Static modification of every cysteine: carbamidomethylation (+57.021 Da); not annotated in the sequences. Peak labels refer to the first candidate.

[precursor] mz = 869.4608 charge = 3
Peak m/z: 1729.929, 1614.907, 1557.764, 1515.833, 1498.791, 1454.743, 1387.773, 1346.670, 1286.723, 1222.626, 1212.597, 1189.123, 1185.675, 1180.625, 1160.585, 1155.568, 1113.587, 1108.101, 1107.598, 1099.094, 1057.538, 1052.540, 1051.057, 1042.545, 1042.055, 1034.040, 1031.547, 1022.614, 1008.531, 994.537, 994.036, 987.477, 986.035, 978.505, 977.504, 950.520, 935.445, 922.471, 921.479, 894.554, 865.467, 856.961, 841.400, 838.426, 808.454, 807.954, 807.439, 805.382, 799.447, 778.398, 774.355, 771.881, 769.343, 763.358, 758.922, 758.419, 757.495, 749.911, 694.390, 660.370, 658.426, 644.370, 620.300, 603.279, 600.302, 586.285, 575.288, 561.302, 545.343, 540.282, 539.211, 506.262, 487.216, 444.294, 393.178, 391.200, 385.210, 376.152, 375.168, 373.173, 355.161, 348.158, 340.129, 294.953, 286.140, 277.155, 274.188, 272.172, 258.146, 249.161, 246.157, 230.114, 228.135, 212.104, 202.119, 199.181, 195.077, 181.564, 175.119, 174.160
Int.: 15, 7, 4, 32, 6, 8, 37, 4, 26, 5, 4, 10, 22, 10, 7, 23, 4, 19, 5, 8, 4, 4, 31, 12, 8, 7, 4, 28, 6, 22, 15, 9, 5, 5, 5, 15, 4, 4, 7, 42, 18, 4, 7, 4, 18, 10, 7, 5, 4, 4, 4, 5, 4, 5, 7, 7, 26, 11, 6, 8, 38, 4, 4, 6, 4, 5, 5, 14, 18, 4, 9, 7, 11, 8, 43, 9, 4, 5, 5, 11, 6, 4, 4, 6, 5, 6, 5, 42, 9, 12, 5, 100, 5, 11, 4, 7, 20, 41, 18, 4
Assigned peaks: 175.119 y1; 274.188 y2; 444.294 y3; 545.343 y4; 658.426 y5; 757.495 y6; 894.554 y7; 1022.614 y8; 1185.675 y9; 1286.723 y10; 1387.773 y11; 694.390 y11++; 1515.833 y12; 758.419 y12++; 1614.907 y13; 807.954 y13++; 1729.929 y14; 865.467 y14++; 950.520 y15++; 994.036 y16++; 1051.057 y17++; 1107.598 y18++; 1189.123 y19++; 230.114 b2; 393.178 b3; 506.262 b4; 620.300 b5; 749.911 y12-NH3++; 799.447 y13-NH3++; 856.961 y14-NH3++; 1042.055 y17-H2O++; 1042.545 y17-NH3++; 1099.094 y18-NH3++; 1180.625 y19-NH3++; 212.104 b2-H2O; 375.168 b3-H2O; 376.152 b3-NH3; 603.279 b5-NH3; 202.119 a2; 228.135 LN internal; 249.161 YL-CO internal; 258.146 SK[Acetyl] internal; 277.155 YL internal; 286.140 K[Acetyl]D internal; 355.161 SK[Acetyl]D-H2O internal; 373.173 SK[Acetyl]D internal; 385.210 K[Acetyl]DV internal; 391.200 YLN internal; 487.216 NSK[Acetyl]D internal; 758.922 y12++ iso1; 808.454 y13++ iso1; 994.537 y16++ iso1
ID: TQYLNSK[Acetyl]DVQTTYQHVLTK[Acetyl]VR - good, 90%
Modifications: acetylation on K7 and acetylation on K19
Formula: C115H184N32O37
Monoisotopic mass: 2605.3500 Da
Mass error: +4.0 ppm
Intensity explained: 68%
Backbone bonds with an ion: 19 of 20
From protein: Cu(2+) suppressing and bleomycin sensitive protein 1 (CUB1, Q08977)
Position in protein: 39-59
Order not fixed by the main ion series: T1-Q2

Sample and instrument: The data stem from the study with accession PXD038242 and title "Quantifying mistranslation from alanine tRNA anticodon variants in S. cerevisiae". Sample from Saccharomyces cerevisiae. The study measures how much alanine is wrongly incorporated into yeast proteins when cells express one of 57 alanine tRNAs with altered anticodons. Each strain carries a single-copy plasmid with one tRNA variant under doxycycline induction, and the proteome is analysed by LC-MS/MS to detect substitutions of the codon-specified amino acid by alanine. The sample: material: cells; medium: medium lacking leucine and uracil. Proteolysis: trypsin. Instrument: Orbitrap Eclipse (fragmentation by HCD).